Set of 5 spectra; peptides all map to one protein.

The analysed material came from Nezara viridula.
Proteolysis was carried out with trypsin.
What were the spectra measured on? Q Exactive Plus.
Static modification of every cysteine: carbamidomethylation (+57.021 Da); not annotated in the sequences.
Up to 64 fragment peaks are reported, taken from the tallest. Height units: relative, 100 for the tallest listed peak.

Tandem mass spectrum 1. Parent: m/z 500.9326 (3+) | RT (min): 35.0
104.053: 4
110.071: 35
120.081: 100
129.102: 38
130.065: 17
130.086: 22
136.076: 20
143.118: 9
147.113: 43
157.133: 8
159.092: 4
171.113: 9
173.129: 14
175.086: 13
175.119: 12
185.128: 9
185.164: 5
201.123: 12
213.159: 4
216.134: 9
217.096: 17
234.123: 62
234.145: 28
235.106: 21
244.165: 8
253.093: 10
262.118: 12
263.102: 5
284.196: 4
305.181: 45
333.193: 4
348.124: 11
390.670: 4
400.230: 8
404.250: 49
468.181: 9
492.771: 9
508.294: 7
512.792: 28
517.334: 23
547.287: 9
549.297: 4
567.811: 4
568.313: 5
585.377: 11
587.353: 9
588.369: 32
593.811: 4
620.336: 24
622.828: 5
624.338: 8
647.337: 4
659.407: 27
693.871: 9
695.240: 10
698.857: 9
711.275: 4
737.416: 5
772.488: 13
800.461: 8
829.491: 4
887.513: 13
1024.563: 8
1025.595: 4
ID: NFSQHDLAALVASK
Reliability: confident, 99%
Could also be: n/a
Marked peaks: 147.113 is y(1), 234.145 is y(2), 305.181 is y(3), 404.250 is y(4), 517.334 is y(5), 588.369 is y(6), 659.407 is y(7), 772.488 is y(8), 887.513 is y(9), 512.792 is y(10)²⁺, 620.336 is y(12)²⁺, 693.871 is y(13)²⁺, 262.118 is b(2), 129.102 is y(1)-H2O, 130.086 is y(1)-NH3, 216.134 is y(2)-H2O, 567.811 is y(11)-H2O²⁺, 568.313 is y(11)-NH3²⁺, 711.275 is b(6)-H2O, 234.123 is a(2), 143.118 is int VA-CO, 157.133 is int LA-CO, 171.113 is int VA, 185.128 is int LA, 185.164 is int LV-CO, 213.159 is int LV, 217.096 is int FS-H2O, 235.106 is int FS, 253.093 is int HD, 284.196 is int ALV, 468.181 is int SQHD, 110.071 is H immonium, 120.081 is F immonium

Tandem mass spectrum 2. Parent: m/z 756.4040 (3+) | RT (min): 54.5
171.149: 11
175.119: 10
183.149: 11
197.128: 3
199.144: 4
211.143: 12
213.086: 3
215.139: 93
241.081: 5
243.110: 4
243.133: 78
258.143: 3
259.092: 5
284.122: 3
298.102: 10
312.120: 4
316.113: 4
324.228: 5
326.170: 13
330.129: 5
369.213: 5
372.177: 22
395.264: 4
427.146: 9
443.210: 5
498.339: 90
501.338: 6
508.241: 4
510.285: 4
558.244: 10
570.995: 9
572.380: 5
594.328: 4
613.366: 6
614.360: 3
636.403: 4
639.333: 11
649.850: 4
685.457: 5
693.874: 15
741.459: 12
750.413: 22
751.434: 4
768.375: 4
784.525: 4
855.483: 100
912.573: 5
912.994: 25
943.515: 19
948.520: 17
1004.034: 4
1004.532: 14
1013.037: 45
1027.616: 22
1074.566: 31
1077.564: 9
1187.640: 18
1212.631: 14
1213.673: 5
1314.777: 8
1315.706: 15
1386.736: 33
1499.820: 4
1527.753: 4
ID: LEEADPLIAQLMSDKDPILR
Reliability: confident, 99%
Could also be: n/a
Marked peaks: 175.119 is y(1), 498.339 is y(4), 613.366 is y(5), 741.459 is y(6), 943.515 is y(8), 1074.566 is y(9), 1187.640 is y(10), 594.328 is y(10)²⁺, 1315.706 is y(11), 1386.736 is y(12), 693.874 is y(12)²⁺, 1499.820 is y(13), 750.413 is y(13)²⁺, 855.483 is y(15)²⁺, 912.994 is y(16)²⁺, 948.520 is y(17)²⁺, 1013.037 is y(18)²⁺, 1077.564 is y(19)²⁺, 243.133 is b(2), 372.177 is b(3), 443.210 is b(4), 558.244 is b(5), 768.375 is b(7), 649.850 is y(11)-NH3²⁺, 1004.034 is y(18)-H2O²⁺, 1004.532 is y(18)-NH3²⁺, 215.139 is a(2), 183.149 is int PL-CO, 211.143 is int PL, 213.086 is int DP, 241.081 is int EE-H2O, 259.092 is int EE, 284.122 is int ADP, 298.102 is int EAD-H2O, 312.120 is int EEA-H2O, 316.113 is int EAD, 324.228 is int PLI, 326.170 is int DPL, 330.129 is int EEA, 395.264 is int PLIA, 636.403 is int PLIAQL

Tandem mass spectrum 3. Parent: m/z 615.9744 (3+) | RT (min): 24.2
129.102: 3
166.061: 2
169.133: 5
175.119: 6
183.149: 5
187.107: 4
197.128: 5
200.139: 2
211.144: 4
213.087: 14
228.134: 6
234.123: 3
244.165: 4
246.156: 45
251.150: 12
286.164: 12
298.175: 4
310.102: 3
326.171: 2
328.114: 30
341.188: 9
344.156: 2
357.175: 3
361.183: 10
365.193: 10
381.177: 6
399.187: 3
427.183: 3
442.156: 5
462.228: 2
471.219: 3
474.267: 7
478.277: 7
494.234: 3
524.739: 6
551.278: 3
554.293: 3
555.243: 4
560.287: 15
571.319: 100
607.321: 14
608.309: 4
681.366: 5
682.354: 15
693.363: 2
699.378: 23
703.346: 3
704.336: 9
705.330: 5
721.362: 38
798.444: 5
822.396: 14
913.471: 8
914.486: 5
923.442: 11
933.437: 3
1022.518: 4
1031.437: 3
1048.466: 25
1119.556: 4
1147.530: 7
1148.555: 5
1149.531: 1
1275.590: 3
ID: IHNLENPDDVQPIDAR
Reliability: confident, 99%
Could also be: n/a
Marked peaks: 175.119 is y(1), 246.156 is y(2), 361.183 is y(3), 474.267 is y(4), 571.319 is y(5), 286.164 is y(5)²⁺, 699.378 is y(6), 798.444 is y(7), 913.471 is y(8), 251.150 is b(2), 365.193 is b(3), 478.277 is b(4), 607.321 is b(5), 721.362 is b(6), 933.437 is b(8), 1048.466 is b(9), 524.739 is b(9)²⁺, 1147.530 is b(10), 1275.590 is b(11), 344.156 is y(3)-NH3, 554.293 is y(5)-NH3, 681.366 is y(6)-H2O, 682.354 is y(6)-NH3, 341.188 is y(6)-H2O²⁺, 703.346 is b(6)-H2O, 704.336 is b(6)-NH3, 1031.437 is b(9)-NH3, 693.363 is a(6), 183.149 is int PI-CO, 200.139 is int NL-CO, 211.144 is int PI, 213.087 is int PD, 228.134 is int NL, 326.171 is int PID, 328.114 is int PDD, 357.175 is int NLE, 427.183 is int PDDV, 442.156 is int NPDD, 471.219 is int NLEN, 494.234 is int HNLE, 555.243 is int PDDVQ

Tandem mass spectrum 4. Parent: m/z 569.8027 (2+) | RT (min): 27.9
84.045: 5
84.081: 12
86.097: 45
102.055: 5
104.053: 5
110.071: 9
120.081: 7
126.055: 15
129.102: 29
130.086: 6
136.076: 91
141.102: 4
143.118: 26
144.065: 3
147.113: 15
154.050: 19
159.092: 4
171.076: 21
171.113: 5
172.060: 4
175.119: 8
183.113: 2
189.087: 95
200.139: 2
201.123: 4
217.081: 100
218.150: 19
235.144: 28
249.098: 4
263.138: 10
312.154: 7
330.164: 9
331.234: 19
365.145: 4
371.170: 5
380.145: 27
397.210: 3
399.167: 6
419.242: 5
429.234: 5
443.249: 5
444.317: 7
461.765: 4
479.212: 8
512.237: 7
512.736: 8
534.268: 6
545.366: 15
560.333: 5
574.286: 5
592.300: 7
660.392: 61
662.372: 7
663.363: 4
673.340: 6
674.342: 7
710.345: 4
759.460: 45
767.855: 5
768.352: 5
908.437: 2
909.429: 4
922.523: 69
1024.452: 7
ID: SEYVDTIIAK
Reliability: confident, 99%
Could also be: n/a
Marked peaks: 147.113 is y(1), 218.150 is y(2), 331.234 is y(3), 444.317 is y(4), 545.366 is y(5), 660.392 is y(6), 759.460 is y(7), 922.523 is y(8), 461.765 is y(8)²⁺, 217.081 is b(2), 380.145 is b(3), 479.212 is b(4), 129.102 is y(1)-H2O, 130.086 is y(1)-NH3, 200.139 is y(2)-H2O, 201.123 is y(2)-NH3, 189.087 is a(2), 235.144 is int YV-CO, 263.138 is int YV, 312.154 is int DTI-H2O, 330.164 is int DTI, 429.234 is int VDTI, 443.249 is int DTII, 84.045 is E-H2O immonium, 84.081 is K-NH3 immonium, 86.097 is L/I immonium, 102.055 is E immonium, 136.076 is Y immonium

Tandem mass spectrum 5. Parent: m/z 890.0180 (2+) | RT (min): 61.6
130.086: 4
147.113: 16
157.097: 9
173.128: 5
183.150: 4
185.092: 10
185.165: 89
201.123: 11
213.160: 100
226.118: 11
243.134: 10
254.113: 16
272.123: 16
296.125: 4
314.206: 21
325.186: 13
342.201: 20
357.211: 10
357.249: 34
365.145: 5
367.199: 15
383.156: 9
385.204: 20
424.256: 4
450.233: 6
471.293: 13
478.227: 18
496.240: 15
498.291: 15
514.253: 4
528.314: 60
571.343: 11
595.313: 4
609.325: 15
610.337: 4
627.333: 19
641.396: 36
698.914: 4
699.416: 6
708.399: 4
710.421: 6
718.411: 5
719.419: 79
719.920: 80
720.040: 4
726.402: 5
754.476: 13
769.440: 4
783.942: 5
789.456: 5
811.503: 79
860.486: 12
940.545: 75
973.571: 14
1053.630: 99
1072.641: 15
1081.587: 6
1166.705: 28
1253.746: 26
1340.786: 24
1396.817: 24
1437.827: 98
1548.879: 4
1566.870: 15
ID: VLEPSSILEGLIGNPIK
Reliability: confident, 99%
Could also be: n/a
Marked peaks: 147.113 is y(1), 357.249 is y(3), 471.293 is y(4), 528.314 is y(5), 641.396 is y(6), 754.476 is y(7), 811.503 is y(8), 940.545 is y(9), 1053.630 is y(10), 1166.705 is y(11), 1253.746 is y(12), 1340.786 is y(13), 1437.827 is y(14), 719.419 is y(14)²⁺, 1566.870 is y(15), 783.942 is y(15)²⁺, 213.160 is b(2), 342.201 is b(3), 726.402 is b(7), 130.086 is y(1)-NH3, 595.313 is b(6)-H2O, 708.399 is b(7)-H2O, 185.165 is a(2), 314.206 is a(3), 157.097 is int PS-CO, 173.128 is int SI-CO, 185.092 is int PS, 201.123 is int SI, 243.134 is int LE, 254.113 is int PSS-H2O, 272.123 is int PSS, 325.186 is int NPI, 385.204 is int PSSI, 498.291 is int PSSIL, 627.333 is int PSSILE, 719.920 is y(14)²⁺ iso1

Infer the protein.
26S proteasome non-ATPase regulatory subunit 1/RPN2 N-terminal domain-containing protein (NEZAVI_LOCUS8452, A0A9P0HBE1).

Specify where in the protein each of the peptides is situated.
NFSQHDLAALVASK (33-46), SEYVDTIIAK (74-83), IHNLENPDDVQPIDAR (93-108), VLEPSSILEGLIGNPIK (263-279), LEEADPLIAQLMSDKDPILR (540-559).

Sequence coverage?
Residues covered: 77; residues in the protein: 608; coverage: 13%.